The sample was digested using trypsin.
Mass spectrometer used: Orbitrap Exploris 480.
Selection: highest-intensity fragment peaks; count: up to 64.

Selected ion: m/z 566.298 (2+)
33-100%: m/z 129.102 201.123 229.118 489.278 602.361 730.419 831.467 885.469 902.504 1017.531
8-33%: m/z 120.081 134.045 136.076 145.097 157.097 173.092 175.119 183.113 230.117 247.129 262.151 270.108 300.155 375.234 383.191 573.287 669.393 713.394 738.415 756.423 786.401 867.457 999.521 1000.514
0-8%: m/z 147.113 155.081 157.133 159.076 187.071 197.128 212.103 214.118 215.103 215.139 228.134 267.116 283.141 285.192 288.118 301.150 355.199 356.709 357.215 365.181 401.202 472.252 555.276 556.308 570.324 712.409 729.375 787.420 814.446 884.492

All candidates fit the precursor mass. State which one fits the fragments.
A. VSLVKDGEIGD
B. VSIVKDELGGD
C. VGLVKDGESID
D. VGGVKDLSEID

The peptide is VGGVKDLSEID (D). Matches among the b and y ions: 1 for A, 2 for B, 5 for C and 8 for D.

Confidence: 99%
Assigned peaks: 229.118 y2-H2O | 885.469 b9 | 129.102 a2 | 247.129 y2 | 134.045 y1 | 867.457 b9-H2O | 756.423 b8 | 669.393 b7 | 738.415 b8-H2O | 157.097 b2 | 285.192 int(GVK) | 214.118 b3 | 556.308 b6 | 401.202 y7-H2O++ | 357.215 int(KDL)